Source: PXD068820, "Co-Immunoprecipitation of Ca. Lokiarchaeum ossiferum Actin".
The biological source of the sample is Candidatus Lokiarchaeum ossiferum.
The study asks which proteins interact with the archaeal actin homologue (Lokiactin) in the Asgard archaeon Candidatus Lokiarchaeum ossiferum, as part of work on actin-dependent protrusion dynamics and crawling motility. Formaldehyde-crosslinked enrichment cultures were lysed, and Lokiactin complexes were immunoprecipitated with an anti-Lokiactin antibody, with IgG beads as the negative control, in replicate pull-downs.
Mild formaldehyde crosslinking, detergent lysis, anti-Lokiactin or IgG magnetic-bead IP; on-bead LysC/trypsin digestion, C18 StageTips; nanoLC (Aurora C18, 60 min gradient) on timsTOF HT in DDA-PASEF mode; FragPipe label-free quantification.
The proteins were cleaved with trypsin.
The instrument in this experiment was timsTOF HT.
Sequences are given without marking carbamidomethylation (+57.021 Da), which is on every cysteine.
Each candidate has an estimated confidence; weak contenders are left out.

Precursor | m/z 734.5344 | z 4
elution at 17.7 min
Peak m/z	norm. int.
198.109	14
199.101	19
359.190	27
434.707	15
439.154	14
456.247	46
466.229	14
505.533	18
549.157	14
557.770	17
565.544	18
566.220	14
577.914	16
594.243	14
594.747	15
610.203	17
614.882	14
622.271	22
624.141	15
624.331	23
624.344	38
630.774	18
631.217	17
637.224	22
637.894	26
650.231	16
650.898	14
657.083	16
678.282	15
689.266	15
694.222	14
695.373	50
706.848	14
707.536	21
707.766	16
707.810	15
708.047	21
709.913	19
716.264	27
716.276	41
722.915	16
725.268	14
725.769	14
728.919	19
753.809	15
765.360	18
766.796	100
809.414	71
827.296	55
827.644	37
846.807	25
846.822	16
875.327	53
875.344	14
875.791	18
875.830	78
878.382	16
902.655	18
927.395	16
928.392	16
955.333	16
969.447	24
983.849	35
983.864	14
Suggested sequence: KTPEPAAGGCGCGCTGCGTEGGHDSDPDK
Estimated confidence: 90%
Modified residues: only the fixed ones
Chemical formula: C112H175N37O48S4
Theoretical neutral mass: 2934.1273 Da
Error: -6.4 ppm
Bonds covered: 13 of 28
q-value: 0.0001
From protein: Thiol:disulfide interchange protein DsbD (NEF87_001335, A0ABY6HNR5)
Residues: 120-148
Precursor neutral mass: 2934.108 Da
Annotation: y3 at 359.190, b4 at 456.247, PEPAA internal at 466.229, b13 2+ at 622.271, b6 at 624.331, y18 3+ at 637.224, b7 at 695.373, y14-NH3 2+ at 707.766, y14 2+ at 716.276, y15 2+ at 766.796, b9 at 809.414, y25 3+ at 827.296, y16 2+ at 846.822, y17 2+ at 875.327, y17 2+ iso1 at 875.830, y27 3+ at 902.655, y9 at 927.395, y9 iso1 at 928.392, y18 2+ at 955.333, b10 at 969.447, y19 2+ at 983.849